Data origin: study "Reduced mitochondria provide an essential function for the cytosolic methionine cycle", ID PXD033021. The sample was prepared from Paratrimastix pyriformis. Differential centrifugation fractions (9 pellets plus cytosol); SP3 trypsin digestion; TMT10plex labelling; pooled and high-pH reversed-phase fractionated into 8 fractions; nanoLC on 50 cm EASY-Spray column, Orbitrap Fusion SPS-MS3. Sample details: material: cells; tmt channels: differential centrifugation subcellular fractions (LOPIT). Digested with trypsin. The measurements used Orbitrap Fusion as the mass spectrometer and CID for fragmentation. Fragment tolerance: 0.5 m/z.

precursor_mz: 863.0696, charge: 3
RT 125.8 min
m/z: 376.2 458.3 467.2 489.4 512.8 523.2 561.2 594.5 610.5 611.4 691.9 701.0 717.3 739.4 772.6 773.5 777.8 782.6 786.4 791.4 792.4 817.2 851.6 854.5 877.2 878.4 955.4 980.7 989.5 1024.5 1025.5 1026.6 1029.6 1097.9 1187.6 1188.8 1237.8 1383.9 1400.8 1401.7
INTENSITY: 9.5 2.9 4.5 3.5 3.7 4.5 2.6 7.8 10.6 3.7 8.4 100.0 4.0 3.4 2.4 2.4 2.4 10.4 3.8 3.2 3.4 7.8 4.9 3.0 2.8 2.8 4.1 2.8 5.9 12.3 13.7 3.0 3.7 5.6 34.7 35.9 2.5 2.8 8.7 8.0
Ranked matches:
#1 [TMT6plex]-IDVC[Carbamidomethyl]C[Carbamidomethyl]FYPSNM[Oxidation]DTESFK[TMT6plex] - confident, 99%
PTMs: a TMT 6/10/11-plex tag on the N-terminus, carbamidomethylation on C4, carbamidomethylation on C5, oxidation on M11 and a TMT 6/10/11-plex tag on K17 | Molecular formula: C107[13C]8H173N23[15N]2O36S3 | Calculated monoisotopic mass: 2586.1846 Da | Matched intensity: 65% | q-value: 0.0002 | Observed mass: 2586.187 Da | Residues whose order the peaks leave open: I1-D2, V3-C4, P8-M11, D12-T13
Fragment matches: 376.2 y_1; 523.2 y_2; 610.5 y_3; 739.4 y_4; 955.4 y_6; 1400.8 y_10; 701.0 y_10²⁺; 782.6 y_11²⁺; 458.3 b_2; 717.3 b_4; 877.2 b_5; 1024.5 b_6; 1187.6 b_7; 989.5 b_14²⁺; 691.9 y_10-H2O²⁺; 611.4 y_3 isotope; 1401.7 y_10 isotope